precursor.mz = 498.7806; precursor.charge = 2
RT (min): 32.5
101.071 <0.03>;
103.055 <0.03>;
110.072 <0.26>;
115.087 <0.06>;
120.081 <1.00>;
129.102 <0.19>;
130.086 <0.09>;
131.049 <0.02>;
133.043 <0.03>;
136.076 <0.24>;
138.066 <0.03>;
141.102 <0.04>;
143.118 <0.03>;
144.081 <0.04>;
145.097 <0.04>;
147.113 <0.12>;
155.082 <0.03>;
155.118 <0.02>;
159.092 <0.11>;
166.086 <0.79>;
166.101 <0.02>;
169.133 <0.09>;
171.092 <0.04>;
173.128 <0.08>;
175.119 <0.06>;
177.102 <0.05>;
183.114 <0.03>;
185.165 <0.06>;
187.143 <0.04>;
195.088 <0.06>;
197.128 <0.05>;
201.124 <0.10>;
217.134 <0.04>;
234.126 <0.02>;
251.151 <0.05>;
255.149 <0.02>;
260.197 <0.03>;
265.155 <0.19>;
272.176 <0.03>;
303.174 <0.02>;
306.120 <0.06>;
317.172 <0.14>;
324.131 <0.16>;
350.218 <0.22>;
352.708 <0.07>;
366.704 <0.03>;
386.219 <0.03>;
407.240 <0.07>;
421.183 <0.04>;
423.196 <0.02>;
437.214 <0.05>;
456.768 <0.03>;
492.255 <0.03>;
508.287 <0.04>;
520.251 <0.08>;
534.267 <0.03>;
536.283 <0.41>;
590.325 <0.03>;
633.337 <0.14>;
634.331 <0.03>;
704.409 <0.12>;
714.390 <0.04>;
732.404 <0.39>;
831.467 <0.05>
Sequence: VLHGEPVVF 98%
Explained intensity: 69%; Backbone bonds with an ion: 6 of 8; Protein: Beta-2-glycoprotein 1 (LOC106585643, A0A1S3PIP9); Protein positions: 292-300; Species: Salmo salar; Cleavage: one end was not made by the enzyme
Fragment assignments: {"166.086": "y1 +F", "265.155": "y2 +V", "350.218": "b3 +VLH", "407.240": "b4 +G", "536.283": "b5 +E", "633.337": "b6 +P", "317.172": "b6^2+", "732.404": "b7 +V", "366.704": "b7^2+", "831.467": "b8 +V", "714.390": "b7-H2O", "185.165": "a2", "508.287": "a5", "704.409": "a7", "169.133": "PV-CO internal", "195.088": "HG internal", "197.128": "PV internal", "251.151": "LH internal", "306.120": "HGE-H2O internal", "324.131": "HGE internal", "421.183": "HGEP internal", "437.214": "LHGE internal", "110.072": "H immonium", "120.081": "F immonium"}

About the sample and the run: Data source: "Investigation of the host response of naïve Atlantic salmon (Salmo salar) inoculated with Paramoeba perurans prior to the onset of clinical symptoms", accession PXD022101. Organism: Salmo salar. Sample details: material: blood serum. The protease here was trypsin. Fragmentation by HCD; spectra measured on Q Exactive.